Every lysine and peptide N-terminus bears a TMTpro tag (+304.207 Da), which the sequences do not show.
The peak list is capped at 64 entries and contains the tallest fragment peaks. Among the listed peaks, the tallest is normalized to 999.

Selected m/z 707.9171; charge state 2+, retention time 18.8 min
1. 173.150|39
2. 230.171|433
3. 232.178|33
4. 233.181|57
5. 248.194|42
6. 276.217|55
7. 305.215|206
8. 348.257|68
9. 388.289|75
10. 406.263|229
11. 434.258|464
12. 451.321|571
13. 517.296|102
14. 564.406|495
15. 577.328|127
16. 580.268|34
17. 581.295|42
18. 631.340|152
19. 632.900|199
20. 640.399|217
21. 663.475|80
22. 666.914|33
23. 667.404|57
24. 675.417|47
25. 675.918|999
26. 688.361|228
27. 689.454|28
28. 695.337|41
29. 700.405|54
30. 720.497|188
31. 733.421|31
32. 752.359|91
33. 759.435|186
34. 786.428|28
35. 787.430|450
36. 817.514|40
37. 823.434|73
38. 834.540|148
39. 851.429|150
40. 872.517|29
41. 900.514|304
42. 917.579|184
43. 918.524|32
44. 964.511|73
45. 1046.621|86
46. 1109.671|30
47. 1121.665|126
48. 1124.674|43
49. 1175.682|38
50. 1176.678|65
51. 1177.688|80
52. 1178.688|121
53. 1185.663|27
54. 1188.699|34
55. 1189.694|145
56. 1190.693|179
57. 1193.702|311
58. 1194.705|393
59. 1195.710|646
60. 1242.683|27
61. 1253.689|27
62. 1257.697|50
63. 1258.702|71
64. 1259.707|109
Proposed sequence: EM[Oxidation]NGVLK [confident, 99%]
PTMs: oxidation on M2
Chemical formula: C49[13C]14H109N11[15N]4O18S
Error: +3.5 ppm
Matched intensity: 54%
Backbone bonds with an ion: 6 of 6
Residues whose order the peaks leave open: none
Fragment annotation: 451.32 [y1]; 564.41 [y2]; 663.48 [y3]; 720.50 [y4]; 834.54 [y5]; 434.26 [b1]; 581.30 [b2]; 695.34 [b3]; 752.36 [b4]; 851.43 [b5]; 964.51 [b6]; 817.51 [y5-NH3]; 917.58 [y6-CH4SO]; 517.30 [b2-CH4SO]; 631.34 [b3-CH4SO]; 688.36 [b4-CH4SO]; 787.43 [b5-CH4SO]; 900.51 [b6-CH4SO]; 406.26 [a1]; 823.43 [a5]; 675.92 [precursor-CH4SO++]; 305.22 [intact tag]

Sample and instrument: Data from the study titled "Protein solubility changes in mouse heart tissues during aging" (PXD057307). The sample is from Mus musculus. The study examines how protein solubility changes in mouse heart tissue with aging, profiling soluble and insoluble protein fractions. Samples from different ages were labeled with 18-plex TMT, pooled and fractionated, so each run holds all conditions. Tissue fractions run on short SDS gels, in-gel trypsin digestion, 18-plex TMT labeling, pooled, basic pH reverse phase fractionation, nano C18 90 min gradient, Q Exactive HF data-dependent acquisition with HCD. Sample conditions: material: heart tissue; fraction: 31. The proteins underwent trypsin digestion. The mass spectrometer used was Q Exactive HF, with HCD as the fragmentation method.